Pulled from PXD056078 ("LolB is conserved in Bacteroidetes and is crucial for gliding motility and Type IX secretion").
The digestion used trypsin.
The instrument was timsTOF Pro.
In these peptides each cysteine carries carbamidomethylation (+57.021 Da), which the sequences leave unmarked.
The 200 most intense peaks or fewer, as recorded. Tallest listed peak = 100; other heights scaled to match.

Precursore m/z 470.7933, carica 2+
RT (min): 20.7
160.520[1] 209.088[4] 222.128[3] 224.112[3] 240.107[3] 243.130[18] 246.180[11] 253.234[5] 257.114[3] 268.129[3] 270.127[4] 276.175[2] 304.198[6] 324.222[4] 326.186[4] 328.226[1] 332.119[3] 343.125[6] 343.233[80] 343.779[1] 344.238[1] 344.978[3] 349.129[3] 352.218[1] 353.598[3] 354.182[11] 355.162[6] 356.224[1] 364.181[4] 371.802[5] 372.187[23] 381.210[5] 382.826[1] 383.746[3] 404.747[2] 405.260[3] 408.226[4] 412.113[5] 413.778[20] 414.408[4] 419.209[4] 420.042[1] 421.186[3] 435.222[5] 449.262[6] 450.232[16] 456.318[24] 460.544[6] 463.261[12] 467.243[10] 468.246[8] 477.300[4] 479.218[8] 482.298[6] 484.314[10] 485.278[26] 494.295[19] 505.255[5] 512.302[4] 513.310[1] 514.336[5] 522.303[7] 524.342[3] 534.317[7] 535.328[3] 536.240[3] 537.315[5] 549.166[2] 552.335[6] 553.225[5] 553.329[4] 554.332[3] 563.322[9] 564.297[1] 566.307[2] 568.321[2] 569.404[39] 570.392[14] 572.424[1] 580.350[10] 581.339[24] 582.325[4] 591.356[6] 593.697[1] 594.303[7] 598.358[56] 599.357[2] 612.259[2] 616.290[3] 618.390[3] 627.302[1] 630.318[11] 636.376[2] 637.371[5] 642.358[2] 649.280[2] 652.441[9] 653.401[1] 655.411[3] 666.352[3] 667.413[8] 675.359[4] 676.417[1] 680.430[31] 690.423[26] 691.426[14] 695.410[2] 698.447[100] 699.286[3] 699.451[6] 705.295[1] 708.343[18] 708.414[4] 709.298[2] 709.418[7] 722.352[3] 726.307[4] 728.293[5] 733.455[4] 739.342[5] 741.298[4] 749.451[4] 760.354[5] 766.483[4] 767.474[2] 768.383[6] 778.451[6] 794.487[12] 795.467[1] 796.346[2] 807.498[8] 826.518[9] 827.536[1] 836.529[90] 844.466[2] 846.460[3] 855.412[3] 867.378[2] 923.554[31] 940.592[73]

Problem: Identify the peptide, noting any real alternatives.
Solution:
  NKELLPVK [0.99]

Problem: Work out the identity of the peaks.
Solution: y2 246.180, y3 343.233, y4 456.318, y5 569.404, y6 698.447, y7^2+ 413.778, b3 372.187, b4 485.278, b5 598.358, b6 695.410, b7 794.487, y6-18 680.430, y7-17^2+ 405.260, b3-18 354.182, b3-17 355.162, b5-18 580.350, b5-17 581.339, a6 667.413, a7 766.483, parent 940.592, internal KELL 484.314, y3 M+1 344.238, b5 M+1 599.357, y6 M+1 699.451

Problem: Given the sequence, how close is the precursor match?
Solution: Computed m/z 470.7949, giving -3.5 ppm error.

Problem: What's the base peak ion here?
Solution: m/z 698.447 is labelled y6, which refers to the last 6 residues (ELLPVK), charge 1+.

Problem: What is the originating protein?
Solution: Uncharacterized protein (Fjoh_4154, A5FCA6), residues 241 to 248.